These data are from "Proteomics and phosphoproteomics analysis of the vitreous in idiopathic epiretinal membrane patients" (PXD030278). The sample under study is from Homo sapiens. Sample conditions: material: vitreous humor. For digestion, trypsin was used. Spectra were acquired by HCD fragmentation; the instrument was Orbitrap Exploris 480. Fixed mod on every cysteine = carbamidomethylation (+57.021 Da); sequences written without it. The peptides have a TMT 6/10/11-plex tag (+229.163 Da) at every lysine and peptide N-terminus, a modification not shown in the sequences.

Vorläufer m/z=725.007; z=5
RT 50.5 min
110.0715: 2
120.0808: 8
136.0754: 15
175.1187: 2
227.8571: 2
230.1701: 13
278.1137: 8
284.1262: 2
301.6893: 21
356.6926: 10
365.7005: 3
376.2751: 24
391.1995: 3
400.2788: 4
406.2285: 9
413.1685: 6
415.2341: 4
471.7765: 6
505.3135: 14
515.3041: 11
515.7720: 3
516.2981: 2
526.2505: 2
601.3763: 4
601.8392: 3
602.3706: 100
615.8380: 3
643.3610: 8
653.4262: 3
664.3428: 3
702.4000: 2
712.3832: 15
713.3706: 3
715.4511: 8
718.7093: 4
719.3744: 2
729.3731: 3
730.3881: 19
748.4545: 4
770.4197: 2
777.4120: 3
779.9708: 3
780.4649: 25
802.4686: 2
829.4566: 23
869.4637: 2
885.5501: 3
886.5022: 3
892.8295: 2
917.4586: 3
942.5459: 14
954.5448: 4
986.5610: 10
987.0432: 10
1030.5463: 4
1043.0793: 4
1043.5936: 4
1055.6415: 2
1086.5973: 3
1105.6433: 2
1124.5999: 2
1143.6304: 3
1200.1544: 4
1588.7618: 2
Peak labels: 376.2751: y1 +K, 505.3135: y2 +E, 602.3706: y3 +P, 301.6893: y3^2, 715.4511: y4 +L, 1105.6433: y7 +YNL, 400.2788: b2 +AV, 515.3041: b3 +D, 643.3610: b4 +Q, 730.3881: b5 +S, 829.4566: b6 +V, 942.5459: b7 +L, 1055.6415: b8 +L, 780.4649: b10^2 +M(ox)K, 886.5022: b12^2 +PD, 986.5610: b14^2 +AE, 1043.0793: b15^2 +L, 1086.5973: b16^2 +S, 712.3832: b5-H2O, 713.3706: b5-NH3, 1200.1544: b19-H2O^2, 702.4000: a5, 278.1137: int(YN), 284.1262: int(PDA), 391.1995: int(YNL), 413.1685: int(PDAE), 526.2505: int(PDAEL), 136.0754: Y immonium, 230.1701: intact tag
Sequence: AVDQSVLLM(ox)KPDAELSASSVYNLLPEK (0.99)
Modifications: oxidation on M9 | Formula: C153[13C]12H273N34[15N]3O50S | Share of listed intensity explained: 74% | Bonds covered: 17 of 26 | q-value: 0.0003 | Species: Homo sapiens | Measured neutral mass: 3619.999 Da | Residues the ladder does not order: A1-V2, M9-K10, P11-D12, A13-E14, A17-V20, Y21-L23